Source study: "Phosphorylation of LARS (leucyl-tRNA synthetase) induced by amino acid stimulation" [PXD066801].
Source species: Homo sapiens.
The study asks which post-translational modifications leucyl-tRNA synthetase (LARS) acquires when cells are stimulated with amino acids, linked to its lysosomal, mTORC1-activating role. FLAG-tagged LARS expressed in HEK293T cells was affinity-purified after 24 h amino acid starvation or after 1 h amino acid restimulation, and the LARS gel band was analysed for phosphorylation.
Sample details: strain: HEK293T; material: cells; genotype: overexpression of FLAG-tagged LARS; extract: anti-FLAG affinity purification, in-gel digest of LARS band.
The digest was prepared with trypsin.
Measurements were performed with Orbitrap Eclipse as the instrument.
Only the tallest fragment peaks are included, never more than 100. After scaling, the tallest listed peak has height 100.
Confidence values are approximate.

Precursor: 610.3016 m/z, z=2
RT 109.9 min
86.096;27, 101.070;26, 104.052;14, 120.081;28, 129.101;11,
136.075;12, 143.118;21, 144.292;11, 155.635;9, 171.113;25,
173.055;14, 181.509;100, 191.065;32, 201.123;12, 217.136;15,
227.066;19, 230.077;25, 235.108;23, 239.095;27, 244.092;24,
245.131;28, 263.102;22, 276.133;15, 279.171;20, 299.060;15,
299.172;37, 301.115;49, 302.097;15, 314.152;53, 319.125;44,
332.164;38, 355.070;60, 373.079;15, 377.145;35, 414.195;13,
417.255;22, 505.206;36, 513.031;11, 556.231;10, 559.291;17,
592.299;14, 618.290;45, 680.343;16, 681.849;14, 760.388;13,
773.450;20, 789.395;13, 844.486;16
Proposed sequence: NDFQLIGIQDG [confident, 99%]
Modified residues: none
Mass error: +0.5 ppm
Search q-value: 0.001
Peptide ends: one end was not made by the enzyme
Peak labels: y2 +DG = 191.07, y3 +Q = 319.13, b2 +ND = 230.08, b3 +F = 377.15, b4 +Q = 505.21, b5 +L = 618.29, y2-H2O = 173.06, y3-H2O = 301.12, y3-NH3 = 302.10, y4-H2O = 414.20, GIQ internal = 299.17, immonium L/I = 86.10, immonium Q = 101.07, immonium F = 120.08